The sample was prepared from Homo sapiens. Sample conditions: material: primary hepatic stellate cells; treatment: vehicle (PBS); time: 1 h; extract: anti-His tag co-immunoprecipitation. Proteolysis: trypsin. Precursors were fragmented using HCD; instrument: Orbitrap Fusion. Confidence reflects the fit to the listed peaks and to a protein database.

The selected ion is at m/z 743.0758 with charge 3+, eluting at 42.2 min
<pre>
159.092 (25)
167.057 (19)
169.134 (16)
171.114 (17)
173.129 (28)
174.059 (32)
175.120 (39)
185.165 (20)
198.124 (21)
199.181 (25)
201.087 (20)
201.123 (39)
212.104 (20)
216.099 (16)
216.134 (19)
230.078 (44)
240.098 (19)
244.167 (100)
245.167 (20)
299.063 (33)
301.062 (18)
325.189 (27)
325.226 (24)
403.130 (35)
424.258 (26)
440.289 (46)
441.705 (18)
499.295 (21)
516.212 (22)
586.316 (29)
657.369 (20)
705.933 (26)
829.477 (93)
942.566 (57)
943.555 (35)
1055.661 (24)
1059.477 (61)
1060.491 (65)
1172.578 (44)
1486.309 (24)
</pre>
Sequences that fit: {"(+42.01)-MNDISQKAEILLSSSKPVPK": "high, 90%"}
Modified residues: acetylation on the N-terminus
Molecular formula: C97H167N25O32S
Monoisotopic mass: 2226.1930 Da
Precursor mass error: +5.7 ppm
Explained intensity: 42%
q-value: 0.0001
Taxon: Homo sapiens
Neutral mass: 2226.206 Da
Fragment assignments:
244.167,y2
440.289,y4
829.477,y8
942.566,y9
1055.661,y10
174.059,b1
403.130,b3
516.212,b4
1059.477,b9
1172.578,b10
325.226,y3-H2O